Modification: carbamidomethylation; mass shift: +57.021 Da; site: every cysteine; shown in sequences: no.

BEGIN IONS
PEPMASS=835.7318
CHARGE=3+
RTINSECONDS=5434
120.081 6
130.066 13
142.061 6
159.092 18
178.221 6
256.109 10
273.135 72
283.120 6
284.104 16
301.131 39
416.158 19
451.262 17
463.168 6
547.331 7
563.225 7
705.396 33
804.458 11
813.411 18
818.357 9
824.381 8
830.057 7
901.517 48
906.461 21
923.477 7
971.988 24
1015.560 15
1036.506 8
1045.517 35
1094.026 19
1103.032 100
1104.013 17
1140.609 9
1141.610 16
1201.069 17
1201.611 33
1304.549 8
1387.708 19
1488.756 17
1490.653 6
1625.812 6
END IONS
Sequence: NWDFMSVHTWGENPVGTWTLK
Estimated confidence: 0.99
Mass error: +6.1 ppm | Share of listed intensity explained: 78% | Cleavages seen: 13 of 20 | Order taken from the database: N1-W2, S6-V7, G11-E12, G16-T17, W18-K21
Peak identities:
120.081,immonium F
159.092,immonium W
273.135,a2
283.120,b2-18
284.104,b2-17
301.131,b2
416.158,b3
451.262,y8^2+
547.331,y4
563.225,b4
705.396,y6
804.458,y7
813.411,y14^2+
830.057,prec-17^3+
901.517,y8
906.461,y16^2+
971.988,y17^2+
1015.560,y9
1036.506,y18-18^2+
1045.517,y18^2+
1094.026,y19-18^2+
1103.032,y19^2+
1304.549,b10
1387.708,y12
1488.756,y13
1625.812,y14

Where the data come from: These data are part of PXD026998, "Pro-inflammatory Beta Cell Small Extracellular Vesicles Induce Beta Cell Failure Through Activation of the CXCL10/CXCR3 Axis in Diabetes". Material from Mus musculus was analysed. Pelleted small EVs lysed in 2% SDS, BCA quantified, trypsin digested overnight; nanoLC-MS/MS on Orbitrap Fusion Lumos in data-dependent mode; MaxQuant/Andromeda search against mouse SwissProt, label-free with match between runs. Sample conditions: strain: MIN6; material: small extracellular vesicles from beta cells; treatment: pro-inflammatory cytokines. Digestion: trypsin. Acquisition details: instrument Orbitrap Fusion Lumos, fragmentation HCD.